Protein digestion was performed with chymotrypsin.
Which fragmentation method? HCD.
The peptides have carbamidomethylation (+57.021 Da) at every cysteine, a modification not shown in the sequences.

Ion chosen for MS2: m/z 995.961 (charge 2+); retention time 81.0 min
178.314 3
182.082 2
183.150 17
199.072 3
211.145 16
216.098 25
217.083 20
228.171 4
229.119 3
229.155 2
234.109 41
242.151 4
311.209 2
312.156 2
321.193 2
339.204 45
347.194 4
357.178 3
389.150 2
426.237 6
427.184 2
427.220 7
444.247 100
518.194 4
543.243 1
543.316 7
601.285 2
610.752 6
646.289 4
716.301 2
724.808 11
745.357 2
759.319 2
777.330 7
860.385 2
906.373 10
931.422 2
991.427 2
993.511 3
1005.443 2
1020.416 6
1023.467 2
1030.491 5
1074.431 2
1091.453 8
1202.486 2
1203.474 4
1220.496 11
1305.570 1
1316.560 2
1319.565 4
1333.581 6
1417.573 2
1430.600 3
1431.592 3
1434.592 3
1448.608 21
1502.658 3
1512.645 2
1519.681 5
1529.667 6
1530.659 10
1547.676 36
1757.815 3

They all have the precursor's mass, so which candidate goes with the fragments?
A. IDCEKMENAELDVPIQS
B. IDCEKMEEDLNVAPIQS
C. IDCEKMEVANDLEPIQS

A, sequence IDCEKMENAELDVPIQS. The matched b and y ions number 19 for A, 11 for B and 13 for C.

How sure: 0.99
Interpreted peaks:
| m/z | ion |
|---|---|
| 183.15 | int. PI-CO |
| 211.15 | int. PI |
| 216.10 | y2-H2O |
| 217.08 | y2-NH3 |
| 229.12 | b2 |
| 234.11 | y2 |
| 242.15 | int. IQ |
| 312.16 | int. DVP |
| 339.20 | int. PIQ |
| 347.19 | y3 |
| 389.15 | b3 |
| 426.24 | y4-H2O |
| 427.22 | y4-NH3 |
| 444.25 | y4 |
| 518.19 | b4 |
| 543.32 | y5 |
| 610.75 | b10^2+ |
| 646.29 | b5 |
| 716.30 | b12-NH3^2+ |
| 724.81 | b12^2+ |
| 759.32 | b6-H2O |
| 777.33 | b6 |
| 906.37 | b7 |
| 1020.42 | b8 |
| 1074.43 | b9-NH3 |
| 1091.45 | b9 |
| 1202.49 | b10-H2O |
| 1203.47 | b10-NH3 |
| 1220.50 | b10 |
| 1316.56 | b11-NH3 |
| 1333.58 | b11 |
| 1430.60 | b12-H2O |
| 1431.59 | b12-NH3 |
| 1448.61 | b12 |
| 1519.68 | a13 |
| 1529.67 | b13-H2O |
| 1530.66 | b13-NH3 |
| 1547.68 | b13 |
| 1757.82 | b15 |